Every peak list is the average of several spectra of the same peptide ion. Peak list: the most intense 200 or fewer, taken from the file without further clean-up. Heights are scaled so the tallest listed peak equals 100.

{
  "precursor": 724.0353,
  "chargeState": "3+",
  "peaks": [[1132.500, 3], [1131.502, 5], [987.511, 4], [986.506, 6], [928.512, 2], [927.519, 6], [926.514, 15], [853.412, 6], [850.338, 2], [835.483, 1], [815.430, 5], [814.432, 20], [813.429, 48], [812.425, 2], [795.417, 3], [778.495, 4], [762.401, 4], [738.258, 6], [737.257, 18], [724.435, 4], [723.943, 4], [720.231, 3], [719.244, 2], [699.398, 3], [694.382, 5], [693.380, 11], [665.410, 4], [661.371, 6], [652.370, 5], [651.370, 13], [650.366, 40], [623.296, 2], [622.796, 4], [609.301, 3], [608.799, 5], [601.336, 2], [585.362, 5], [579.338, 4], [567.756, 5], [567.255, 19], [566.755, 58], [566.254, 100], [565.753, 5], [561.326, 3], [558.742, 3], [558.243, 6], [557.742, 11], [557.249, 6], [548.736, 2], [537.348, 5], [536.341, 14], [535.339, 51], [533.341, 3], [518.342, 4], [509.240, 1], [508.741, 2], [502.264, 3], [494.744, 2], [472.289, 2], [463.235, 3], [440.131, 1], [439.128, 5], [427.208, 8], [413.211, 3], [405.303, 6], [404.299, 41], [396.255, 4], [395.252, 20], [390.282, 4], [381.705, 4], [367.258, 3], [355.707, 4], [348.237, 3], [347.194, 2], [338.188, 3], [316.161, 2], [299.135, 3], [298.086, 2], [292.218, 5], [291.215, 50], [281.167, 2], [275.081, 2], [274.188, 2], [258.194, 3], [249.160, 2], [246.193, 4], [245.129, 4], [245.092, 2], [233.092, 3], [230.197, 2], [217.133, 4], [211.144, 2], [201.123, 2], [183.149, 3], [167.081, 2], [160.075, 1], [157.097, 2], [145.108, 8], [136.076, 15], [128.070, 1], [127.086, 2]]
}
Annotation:
- 291.215: y1 +K(itraq4)
- 404.299: y2 +L
- 535.339: y3 +M
- 650.366: y4 +D
- 813.429: y5 +Y
- 926.514: y6 +I
- 258.194: b1 +(itraq4)-I
- 395.252: b2 +H
- 579.338: b4 +PS
- 693.380: b5 +N
- 347.194: b5++
- 853.412: b6 +C(cam)
- 427.208: b6++
- 508.741: b7++ +Y
- 1131.502: b8 +D
- 566.254: b8++
- 622.796: b9++ +I
- 274.188: y1-NH3
- 795.417: y5-H2O
- 561.326: b4-H2O
- 281.167: b4-H2O++
- 338.188: b5-H2O++
- 557.249: b8-H2O++
- 557.742: b8-NH3++
- 230.197: a1
- 367.258: a2
- 217.133: internal ML-CO
- 245.129: internal ML
- 275.081: internal NC(cam)
- 299.135: internal PSN
- 439.128: internal C(cam)YD
- 737.257: internal PSNC(cam)YD
- 136.076: Y immonium
- 145.108: tag ion
- 292.218: y1 M+1
- 396.255: b2 M+1
- 405.303: y2 M+1
- 440.131: internal C(cam)YD M+1
- 509.240: b7++ M+1
- 536.341: y3 M+1
- 537.348: y3 M+2
- 558.243: b8-NH3++ M+1
- 558.742: b8-NH3++ M+2
- 566.755: b8++ M+1
- 567.255: b8++ M+2
- 567.756: b8++ M+3
- 623.296: b9++ M+1
- 651.370: y4 M+1
- 652.370: y4 M+2
- 694.382: b5 M+1
- 738.258: internal PSNC(cam)YD M+1
- 814.432: y5 M+1
- 815.430: y5 M+2
- 927.519: y6 M+1
- 928.512: y6 M+2
- 1132.500: b8 M+1
Match: (itraq4)-IHPSNC(cam)YDIIYDMLK(itraq4)
Confidence: 0.99
Chemical formula: C92[13C]6H152N22[15N]2O27S2; Theoretical neutral mass: 2169.0842 Da; Matched intensity: 84%; Backbone bonds with an ion: 13 of 14

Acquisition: The sample analysed here came from Plasmodium falciparum. The fragmentation method was HCD.